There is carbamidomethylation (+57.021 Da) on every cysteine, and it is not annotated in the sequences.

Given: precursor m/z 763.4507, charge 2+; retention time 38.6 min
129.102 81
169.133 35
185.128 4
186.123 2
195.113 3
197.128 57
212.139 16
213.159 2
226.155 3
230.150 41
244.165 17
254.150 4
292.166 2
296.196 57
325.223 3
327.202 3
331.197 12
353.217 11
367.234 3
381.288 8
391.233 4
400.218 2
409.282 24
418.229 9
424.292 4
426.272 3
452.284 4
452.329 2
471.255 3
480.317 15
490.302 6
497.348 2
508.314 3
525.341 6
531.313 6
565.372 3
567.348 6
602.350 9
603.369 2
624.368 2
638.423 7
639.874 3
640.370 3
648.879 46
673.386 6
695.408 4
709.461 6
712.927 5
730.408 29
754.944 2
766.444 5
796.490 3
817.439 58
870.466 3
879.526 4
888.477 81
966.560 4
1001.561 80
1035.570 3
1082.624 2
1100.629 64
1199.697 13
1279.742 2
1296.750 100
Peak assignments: y14 (1296.750); y10 (888.477); y1-H2O (129.102); y11 (1001.561); y12 (1100.629); y9 (817.439); int(PV) (197.128); int(PVV) (296.196); y14 2+ (648.879); b2 (230.150); int(PV-CO) (169.133); y8 (730.408); int(PVVL) (409.282); y2 (244.165); b2-H2O (212.139); int(PVVLA) (480.317); y13 (1199.697); y3 (331.197); y6 (602.350); y4 (418.229); b6 (638.423); y5 (531.313); b5 (525.341); int(PVVLAS) (567.348); b7 (709.461); y7 (673.386); y15 2+ (712.927); int(LA) (185.128); int(KPVV) (424.292); y2-H2O (226.155); b4 (426.272); y14-NH3 2+ (640.370); b8 (796.490); y14-H2O 2+ (639.874); b5-NH3 (508.314); b3 (327.202); y10-H2O (870.466); int(KPV) (325.223); y4-H2O (400.218); y12-H2O (1082.624); p-NH3 2+ (754.944); a5 (497.348); int(VL) (213.159)
Sequence: TKPVVLASGAALSSPK (confident, 99%)
PTMs: none; Elemental formula: C68H120N18O21; Mass error: -0.5 ppm; Intensity explained: 92%; Organism: Homo sapiens; Neutral mass: 1524.887 Da; Residues whose order the peaks leave open: P15-K16

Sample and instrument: Material from Homo sapiens was analysed. Fragment ions were generated by HCD.